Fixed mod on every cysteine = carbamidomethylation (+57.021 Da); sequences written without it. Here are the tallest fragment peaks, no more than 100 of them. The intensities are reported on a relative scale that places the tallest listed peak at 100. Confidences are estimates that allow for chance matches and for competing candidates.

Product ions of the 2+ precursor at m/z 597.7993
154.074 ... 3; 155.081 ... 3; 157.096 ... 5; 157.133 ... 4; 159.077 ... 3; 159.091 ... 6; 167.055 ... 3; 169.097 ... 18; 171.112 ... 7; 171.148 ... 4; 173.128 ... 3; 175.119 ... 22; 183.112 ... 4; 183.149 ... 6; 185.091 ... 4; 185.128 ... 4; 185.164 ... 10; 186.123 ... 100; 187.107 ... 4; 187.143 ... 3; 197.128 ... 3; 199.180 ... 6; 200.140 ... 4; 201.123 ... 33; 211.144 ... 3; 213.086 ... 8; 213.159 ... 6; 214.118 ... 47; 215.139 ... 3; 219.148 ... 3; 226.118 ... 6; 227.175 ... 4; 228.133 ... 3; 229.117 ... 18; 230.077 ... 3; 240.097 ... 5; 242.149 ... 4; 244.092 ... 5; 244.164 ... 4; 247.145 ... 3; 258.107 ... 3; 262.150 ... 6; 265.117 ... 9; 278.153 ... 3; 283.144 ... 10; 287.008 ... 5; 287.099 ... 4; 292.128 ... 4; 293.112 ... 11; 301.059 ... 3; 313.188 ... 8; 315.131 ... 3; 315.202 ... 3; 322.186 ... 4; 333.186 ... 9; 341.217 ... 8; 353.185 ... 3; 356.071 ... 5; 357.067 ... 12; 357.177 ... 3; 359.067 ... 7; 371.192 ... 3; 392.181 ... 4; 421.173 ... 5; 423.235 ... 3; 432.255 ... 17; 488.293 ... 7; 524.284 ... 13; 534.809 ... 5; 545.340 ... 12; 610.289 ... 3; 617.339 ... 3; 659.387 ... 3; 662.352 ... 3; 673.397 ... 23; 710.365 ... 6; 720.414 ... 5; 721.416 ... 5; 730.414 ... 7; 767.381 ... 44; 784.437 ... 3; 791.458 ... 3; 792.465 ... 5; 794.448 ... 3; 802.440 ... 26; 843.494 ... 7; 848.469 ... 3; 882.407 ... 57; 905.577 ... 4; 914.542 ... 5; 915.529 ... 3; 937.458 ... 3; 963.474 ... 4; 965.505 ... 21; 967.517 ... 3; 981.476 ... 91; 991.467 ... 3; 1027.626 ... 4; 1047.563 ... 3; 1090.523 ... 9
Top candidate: NVVDGWTTFR
Estimated confidence: high
Close rivals: -
Modified residues: none
Formula: C54H79N15O16
Calculated mass: 1193.5829 Da
Precursor error: +0.9 ppm
Share of listed intensity explained: 44%
Labelled peaks: [(159.091, "immonium W"), (175.119, "y1"), (186.123, "a2"), (214.118, "b2"), (313.188, "b3"), (322.186, "y2"), (371.192, "int(VVDG)"), (423.235, "y3"), (524.284, "y4"), (710.365, "y5"), (767.381, "y6"), (882.407, "y7"), (963.474, "y8-H2O"), (981.476, "y8")]
Another precursor seems to contribute: DLYEQIVASR/2 at m/z 597.31, with b2 229.117, y2 262.150, y3 333.186, b3 392.181, y4 432.255, y5 545.340, y6 673.397, y7 802.440, y8 965.505

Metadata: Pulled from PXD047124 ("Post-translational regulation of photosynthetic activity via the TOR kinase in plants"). organism=Nicotiana benthamiana. Sample details: material: leaf; treatment: biotin labelling; time: 2 h; extract: streptavidin enrichment of biotinylated proteins. Proteolytic enzyme: trypsin. Fragmentation by HCD; spectra measured on Q Exactive.